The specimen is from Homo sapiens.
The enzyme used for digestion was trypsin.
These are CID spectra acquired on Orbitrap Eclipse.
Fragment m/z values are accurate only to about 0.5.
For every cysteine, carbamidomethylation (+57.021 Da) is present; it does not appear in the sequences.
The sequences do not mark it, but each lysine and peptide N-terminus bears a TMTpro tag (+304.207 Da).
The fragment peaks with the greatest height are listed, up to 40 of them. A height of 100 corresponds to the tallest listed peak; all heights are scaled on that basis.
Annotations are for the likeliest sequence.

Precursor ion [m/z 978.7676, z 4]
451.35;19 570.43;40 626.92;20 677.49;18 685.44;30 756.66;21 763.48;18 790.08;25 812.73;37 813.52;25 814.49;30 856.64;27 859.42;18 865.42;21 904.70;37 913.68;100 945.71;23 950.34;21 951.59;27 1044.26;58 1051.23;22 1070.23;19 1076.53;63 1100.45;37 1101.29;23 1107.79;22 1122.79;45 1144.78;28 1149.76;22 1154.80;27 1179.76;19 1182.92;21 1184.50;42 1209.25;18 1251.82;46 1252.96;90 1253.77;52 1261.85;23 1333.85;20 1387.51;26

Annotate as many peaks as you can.
451.35 y1, 570.43 b5^2+, 626.92 b6^2+, 677.49 b7^2+, 685.44 y3, 756.66 b9^2+, 763.48 y17^3+, 814.49 y4, 856.64 b11^2+, 913.68 b12^2+, 951.59 y5, 1044.26 y15^2+, 1076.53 b15^2+, 1100.45 b25^3+, 1107.79 y24^3+, 1144.78 y17^2+, 1149.76 b16^2+, 1154.80 b26^3+, 1179.76 y26^3+, 1251.82 y19^2+, 1252.96 b6, 1253.77 b6 isotope, 1387.51 y22^2+

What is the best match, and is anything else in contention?
ATDKDITGTLSNPEVFNYGVETHEAYK (99%)

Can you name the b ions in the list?
b5, b6, b7, b9, b11, b12, b15, b16, b25 and b26.